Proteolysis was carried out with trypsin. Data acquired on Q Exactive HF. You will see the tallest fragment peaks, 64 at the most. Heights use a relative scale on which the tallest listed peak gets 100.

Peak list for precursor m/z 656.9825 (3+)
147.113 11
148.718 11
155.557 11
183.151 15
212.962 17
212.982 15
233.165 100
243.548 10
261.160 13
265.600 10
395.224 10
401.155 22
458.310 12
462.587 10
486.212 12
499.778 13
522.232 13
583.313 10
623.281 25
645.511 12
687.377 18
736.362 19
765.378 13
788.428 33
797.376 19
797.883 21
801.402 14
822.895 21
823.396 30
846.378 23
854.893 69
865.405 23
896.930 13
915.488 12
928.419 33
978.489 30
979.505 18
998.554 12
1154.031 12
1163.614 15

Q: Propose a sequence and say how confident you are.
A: LFDSNNDGKLELTEM(ox)AR - 99%

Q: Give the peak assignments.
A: {"233.165": "a2", "261.160": "b2", "522.232": "y4", "623.281": "y5", "736.362": "y6", "765.378": "y14-CH4SO++", "797.376": "y14++", "797.883": "y14++ 13C", "801.402": "y7-CH4SO", "822.895": "y15-CH4SO++", "823.396": "y15-CH4SO++ 13C", "846.378": "y15-NH3++", "854.893": "y15++", "865.405": "y7", "928.419": "y16++", "978.489": "y8", "1163.614": "y10"}

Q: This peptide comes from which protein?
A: Calbindin (CALB1, P04467), residues 153 to 169.

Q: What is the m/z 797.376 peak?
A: The signal at m/z 797.376 is annotated y14++: the last 14 residues (SNNDGKLELTEMAR), charge 2+.